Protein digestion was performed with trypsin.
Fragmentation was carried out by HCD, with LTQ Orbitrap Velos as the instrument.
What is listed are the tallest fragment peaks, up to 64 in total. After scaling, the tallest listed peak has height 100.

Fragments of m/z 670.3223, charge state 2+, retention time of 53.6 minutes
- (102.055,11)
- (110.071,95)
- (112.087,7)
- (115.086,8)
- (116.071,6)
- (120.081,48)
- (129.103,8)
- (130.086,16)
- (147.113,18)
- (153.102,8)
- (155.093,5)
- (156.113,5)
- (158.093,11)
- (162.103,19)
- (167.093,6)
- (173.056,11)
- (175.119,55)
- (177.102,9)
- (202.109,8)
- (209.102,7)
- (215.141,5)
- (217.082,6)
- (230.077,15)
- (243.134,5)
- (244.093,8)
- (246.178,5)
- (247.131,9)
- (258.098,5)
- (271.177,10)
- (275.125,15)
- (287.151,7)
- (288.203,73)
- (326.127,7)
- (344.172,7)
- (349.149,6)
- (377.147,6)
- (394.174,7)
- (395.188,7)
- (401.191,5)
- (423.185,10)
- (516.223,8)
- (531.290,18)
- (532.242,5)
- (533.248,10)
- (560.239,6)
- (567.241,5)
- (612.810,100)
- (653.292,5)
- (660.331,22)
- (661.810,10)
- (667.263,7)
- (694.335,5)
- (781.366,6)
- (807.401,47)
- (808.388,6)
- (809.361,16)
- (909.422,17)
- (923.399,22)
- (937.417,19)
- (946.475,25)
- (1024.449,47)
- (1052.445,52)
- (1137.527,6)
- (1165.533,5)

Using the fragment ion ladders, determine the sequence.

Precursor record: m/z 670.3223 | charge 2+ | neutral mass 1338.630 Da.

y ladder as read from the C-terminus, with water plus a proton (19.018) as the base:
y1 175.119: +156.101 = R
y2 288.203: +113.084 = L/I
y4 531.290: +243.087 = a gap (could be D + Q, or E + N, or G + W, in either order)
y5 660.331: +129.041 = E
y6 807.401: +147.070 = F
MH+ exceeds the last y ion by 532.24, corresponding to a gap that this step does not resolve

b ladder as read from the N-terminus, with a proton (1.007) as the base:
b2 173.056: +172.049 = a gap (could be D + G, in either order)
b3 230.077: +57.021 = G
b4 377.147: +147.070 = F
b5 533.248: +156.101 = R
b7 809.361: +276.113 = a gap (could be E + F, in either order)
b8 923.399: +114.038 = N
b9 1052.445: +129.046 = E
b10 1165.533: +113.088 = L/I
From the last b ion to the whole peptide (MH+ - H2O): 156.09 = R

So far the sequence reads <gap 172.049>GFRFENELR, with masses in place of the unread parts. L stands for leucine or isoleucine, which have the same mass.

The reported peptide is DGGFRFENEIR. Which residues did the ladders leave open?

- DG: calculated 172.048, observed 172.049
Calculated mass 1338.632 Da; observed 1338.630 Da.

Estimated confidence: 0.99
Annotated peaks:
175.119 → y1
288.203 → y2
531.290 → y4
660.331 → y5
807.401 → y6
612.810 → y10²⁺
173.056 → b2
230.077 → b3
377.147 → b4
533.248 → b5
809.361 → b7
923.399 → b8
1052.445 → b9
1165.533 → b10
158.093 → y1-NH3
271.177 → y2-NH3
946.475 → y7-NH3
516.223 → b5-NH3
349.149 → a4
781.366 → a7
1024.449 → a9
1137.527 → a10
661.810 → p-NH3²⁺
215.141 → int EI-CO
243.134 → int EI
244.093 → int EN
102.055 → immonium E
112.087 → immonium R-NH3
120.081 → immonium F